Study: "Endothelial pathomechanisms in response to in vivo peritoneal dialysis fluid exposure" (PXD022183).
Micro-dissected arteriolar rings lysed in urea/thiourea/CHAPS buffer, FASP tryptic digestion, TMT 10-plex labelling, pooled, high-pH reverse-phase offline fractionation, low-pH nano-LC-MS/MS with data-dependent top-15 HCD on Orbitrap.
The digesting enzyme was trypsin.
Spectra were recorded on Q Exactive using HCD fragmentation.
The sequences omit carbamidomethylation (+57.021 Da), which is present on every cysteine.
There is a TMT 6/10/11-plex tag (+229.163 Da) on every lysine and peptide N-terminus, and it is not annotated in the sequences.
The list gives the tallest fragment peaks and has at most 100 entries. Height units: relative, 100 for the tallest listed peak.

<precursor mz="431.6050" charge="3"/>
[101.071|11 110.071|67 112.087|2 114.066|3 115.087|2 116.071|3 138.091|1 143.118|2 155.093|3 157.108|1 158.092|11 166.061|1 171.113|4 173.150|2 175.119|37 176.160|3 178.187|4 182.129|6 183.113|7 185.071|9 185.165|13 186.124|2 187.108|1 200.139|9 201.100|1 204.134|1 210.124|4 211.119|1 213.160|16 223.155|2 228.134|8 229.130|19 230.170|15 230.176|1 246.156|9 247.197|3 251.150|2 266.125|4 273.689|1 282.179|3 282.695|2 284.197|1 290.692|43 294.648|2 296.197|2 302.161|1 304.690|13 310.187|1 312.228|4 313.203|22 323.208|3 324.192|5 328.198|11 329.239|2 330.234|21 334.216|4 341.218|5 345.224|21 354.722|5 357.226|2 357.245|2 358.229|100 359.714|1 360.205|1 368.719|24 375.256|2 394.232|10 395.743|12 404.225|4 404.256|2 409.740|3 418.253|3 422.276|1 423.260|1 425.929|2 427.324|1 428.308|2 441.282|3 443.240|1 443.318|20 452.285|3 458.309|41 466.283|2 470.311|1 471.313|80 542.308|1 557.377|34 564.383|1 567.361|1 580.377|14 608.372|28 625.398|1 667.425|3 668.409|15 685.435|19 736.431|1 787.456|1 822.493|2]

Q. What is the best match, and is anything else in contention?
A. QLHQVIVAR
Confidence: almost certain, 99%

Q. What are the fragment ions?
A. imm(Q) at 101.071 | imm(H) at 110.071 | imm(R-NH3) at 112.087 | internal VA-CO at 143.118 | y1-H2O at 157.108 | y1-NH3 at 158.092 | internal VA at 171.113 | y1 at 175.119 | internal VI-CO at 185.165 | internal QV-CO at 200.139 | internal VI at 213.160 | internal LH-CO at 223.155 | internal QV at 228.134 | y2-NH3 at 229.130 | cleaved tag at 230.170 | y2 at 246.156 | internal LH at 251.150 | internal HQ at 266.125 | internal IVA at 284.197 | b3^2 at 304.690 | internal VIV at 312.228 | y3-NH3 at 328.198 | a1 at 330.234 | internal QVI at 341.218 | y3 at 345.224 | b1 at 358.229 | b4-H2O^2 at 359.714 | b4-NH3^2 at 360.205 | b4^2 at 368.719 | b5-NH3^2 at 409.740 | b5^2 at 418.253 | precursor-NH3^3 at 425.929 | y4-NH3 at 441.282 | a2 at 443.318 | y4 at 458.309 | b6-NH3^2 at 466.283 | b2 at 471.313 | y5 at 557.377 | a3 at 580.377 | b3 at 608.372 | y6-NH3 at 668.409 | y6 at 685.435 | b4 at 736.431 | y7 at 822.493

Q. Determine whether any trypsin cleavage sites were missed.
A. Missed cleavages: none.